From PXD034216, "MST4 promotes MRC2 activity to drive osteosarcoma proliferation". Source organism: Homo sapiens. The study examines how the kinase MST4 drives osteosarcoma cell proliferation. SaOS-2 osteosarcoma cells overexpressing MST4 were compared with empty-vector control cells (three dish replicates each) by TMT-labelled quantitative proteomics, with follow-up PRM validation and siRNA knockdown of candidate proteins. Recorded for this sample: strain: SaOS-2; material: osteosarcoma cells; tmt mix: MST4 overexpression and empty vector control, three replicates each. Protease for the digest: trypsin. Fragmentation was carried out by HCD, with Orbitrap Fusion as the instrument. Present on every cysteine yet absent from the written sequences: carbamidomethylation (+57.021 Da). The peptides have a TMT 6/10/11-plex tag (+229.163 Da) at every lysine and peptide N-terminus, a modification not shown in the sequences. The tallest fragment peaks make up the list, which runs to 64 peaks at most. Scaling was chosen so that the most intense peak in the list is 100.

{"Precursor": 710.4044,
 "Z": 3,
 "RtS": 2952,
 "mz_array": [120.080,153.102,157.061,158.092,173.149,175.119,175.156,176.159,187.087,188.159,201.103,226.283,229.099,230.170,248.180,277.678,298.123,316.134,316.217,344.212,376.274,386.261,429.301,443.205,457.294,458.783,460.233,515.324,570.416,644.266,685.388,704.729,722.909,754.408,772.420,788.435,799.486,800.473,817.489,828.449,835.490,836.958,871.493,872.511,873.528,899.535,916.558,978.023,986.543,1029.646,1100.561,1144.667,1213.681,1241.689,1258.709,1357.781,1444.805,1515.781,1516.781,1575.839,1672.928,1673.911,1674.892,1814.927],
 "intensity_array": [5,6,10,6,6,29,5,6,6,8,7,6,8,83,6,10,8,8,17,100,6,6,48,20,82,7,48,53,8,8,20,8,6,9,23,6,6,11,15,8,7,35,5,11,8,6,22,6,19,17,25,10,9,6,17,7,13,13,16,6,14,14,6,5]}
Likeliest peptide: NIPMSVNDIVKPGMR
Probability correct: 0.99
Other possibilities: none
Mass error: +0.5 ppm | Intensity explained: 79% | Bonds covered: 12 of 14 | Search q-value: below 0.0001 | Measured neutral mass: 2128.191 Da
Identified fragments: 158.092 is y1-NH3, 175.119 is y1, 201.103 is internal PM-CO, 229.099 is internal PM, 230.170 is intact tag, 298.123 is internal PMS-H2O, 316.134 is internal PMS, 316.217 is a1, 344.212 is b1, 429.301 is a2, 443.205 is y4-NH3, 457.294 is b2, 458.783 is y6 2+, 460.233 is y4, 515.324 is y7 2+, 570.416 is internal IVK, 644.266 is internal PMSVND, 685.388 is b4, 704.729 is parent-NH3 3+, 722.909 is y11 2+, 754.408 is b5-H2O, 772.420 is b5, 788.435 is y12 2+, 800.473 is y5-NH3, 817.489 is y5, 828.449 is y13-NH3 2+, 835.490 is b11 2+, 836.958 is y13 2+, 871.493 is b6, 899.535 is y6-NH3, 916.558 is y6, 1029.646 is y7, 1100.561 is b8, 1144.667 is y8, 1241.689 is y9-NH3, 1258.709 is y9, 1357.781 is y10, 1444.805 is y11, 1575.839 is y12